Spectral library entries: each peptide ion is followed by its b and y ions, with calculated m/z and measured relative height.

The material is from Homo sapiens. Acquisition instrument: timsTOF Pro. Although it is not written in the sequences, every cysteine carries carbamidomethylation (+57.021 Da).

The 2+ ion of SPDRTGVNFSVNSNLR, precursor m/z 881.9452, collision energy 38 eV
  1588.77, Intensität 64 b15+
  1361.64, Intensität 58 b13+
  1160.57, Intensität 53 b11+
  1050.53, Intensität 85 y9+
  603.32, Intensität 100 y5+

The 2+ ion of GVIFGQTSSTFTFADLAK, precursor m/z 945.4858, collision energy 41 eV
  1473.72, Intensität 49 y14+
  1416.70, Intensität 13 y13+
  1288.64, Intensität 43 y12+
  1187.59, Intensität 56 y11+
  1125.56, Intensität 31 b11+
  1100.56, Intensität 46 y10+
  1013.53, Intensität 59 y9+
  912.48, Intensität 54 y8+
  790.41, Intensität 31 b8+
  765.41, Intensität 43 y7+
  703.38, Intensität 32 b7+
  664.37, Intensität 53 y6+
  602.33, Intensität 85 b6+
  517.30, Intensität 72 y5+
  474.27, Intensität 63 b5+
  446.26, Intensität 100 y4+
  331.23, Intensität 74 y3+
  270.18, Intensität 94 b3+

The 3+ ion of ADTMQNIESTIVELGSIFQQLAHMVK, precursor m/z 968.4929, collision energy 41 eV
  1600.85, Intensität 8 y14+
  1471.81, Intensität 23 y13+
  1358.72, Intensität 21 y12+
  1308.68, Intensität 42 y23++
  1243.16, Intensität 43 y22++
  1214.67, Intensität 65 y10+
  1179.13, Intensität 100 y21++
  1122.11, Intensität 40 y20++
  1101.59, Intensität 28 y9+
  1065.57, Intensität 51 y19++
  1001.05, Intensität 17 y18++
  957.53, Intensität 12 y17++
  954.52, Intensität 11 y8+
  903.39, Intensität 17 b8+
  774.35, Intensität 34 b7+
  698.40, Intensität 25 y6+
  661.26, Intensität 65 b6+
  607.84, Intensität 31 y10++
  585.32, Intensität 72 y5+
  551.30, Intensität 68 y9++
  547.22, Intensität 76 b5+
  514.28, Intensität 62 y4+
  419.16, Intensität 75 b4+
  288.12, Intensität 42 b3+

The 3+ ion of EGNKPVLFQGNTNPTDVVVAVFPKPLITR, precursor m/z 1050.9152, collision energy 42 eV
  1361.77, Intensität 31 y25++
  1339.85, Intensität 16 y12+
  1240.78, Intensität 30 y11+
  1212.63, Intensität 70 b23++
  1041.09, Intensität 81 y19++
  1013.54, Intensität 73 b9+
  971.60, Intensität 75 y8+
  824.54, Intensität 55 y7+
  643.33, Intensität 28 b12++
  625.33, Intensität 34 b6+
  599.39, Intensität 100 y5+
  571.36, Intensität 66 y10++
  526.26, Intensität 98 b5+

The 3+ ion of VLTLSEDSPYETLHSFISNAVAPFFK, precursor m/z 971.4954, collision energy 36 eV
  1464.76, Intensität 24 y13+
  1350.66, Intensität 61 y24++
  1327.70, Intensität 36 y12+
  1300.14, Intensität 15 y23++
  1243.60, Intensität 53 y22++
  1200.08, Intensität 50 y21++
  1135.56, Intensität 18 y20++
  1093.60, Intensität 32 y10+
  1078.05, Intensität 29 y19++
  1034.53, Intensität 22 y18++
  980.52, Intensität 22 y9+
  845.43, Intensität 27 b8+
  758.39, Intensität 6 b7+
  732.89, Intensität 37 y13++
  708.41, Intensität 40 y6+
  643.37, Intensität 47 b6+
  609.34, Intensität 20 y5+
  538.30, Intensität 29 y4+
  514.32, Intensität 48 b5+
  490.76, Intensität 37 y9++
  441.25, Intensität 40 y3+
  427.29, Intensität 100 b4+
  314.21, Intensität 47 b3+

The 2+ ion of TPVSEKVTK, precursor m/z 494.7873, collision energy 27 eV
  887.52, Intensität 100 y8+
  790.47, Intensität 97 y7+
  741.41, Intensität 87 b7+
  691.40, Intensität 87 y6+
  642.35, Intensität 20 b6+
  475.32, Intensität 44 y4+
  248.16, Intensität 59 y2+

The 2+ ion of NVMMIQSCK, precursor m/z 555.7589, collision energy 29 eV
  897.40, Intensität 82 y7+
  766.36, Intensität 37 y6+
  635.32, Intensität 38 y5+
  522.23, Intensität 53 y4+
  476.20, Intensität 46 b4+
  394.18, Intensität 20 y3+
  345.16, Intensität 100 b3+
  307.14, Intensität 45 y2+
  214.12, Intensität 49 b2+

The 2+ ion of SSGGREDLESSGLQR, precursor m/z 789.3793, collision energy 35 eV
  1403.69, Intensität 76 y13+
  1403.64, Intensität 66 b14+
  1133.54, Intensität 14 y10+
  1004.50, Intensität 31 y9+
  931.41, Intensität 99 b9+
  889.47, Intensität 100 y8+
  776.39, Intensität 48 y7+
  689.28, Intensität 89 b7+
  647.35, Intensität 69 y6+
  560.32, Intensität 55 y5+
  445.22, Intensität 14 b5+

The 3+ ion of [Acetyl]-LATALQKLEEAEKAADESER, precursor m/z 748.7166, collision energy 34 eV
  1476.68, Intensität 22 y13+
  1363.60, Intensität 43 y12+
  1105.51, Intensität 12 y10+
  1034.47, Intensität 30 y9+
  1009.51, Intensität 12 y18++
  958.98, Intensität 62 y17++
  905.43, Intensität 54 y8+
  866.92, Intensität 77 y15++
  802.89, Intensität 69 y14++
  777.34, Intensität 54 y7+
  738.84, Intensität 90 y13++
  706.30, Intensität 100 y6+
  635.26, Intensität 67 y5+
  617.78, Intensität 47 y11++
  520.24, Intensität 25 y4+
  304.16, Intensität 83 y2+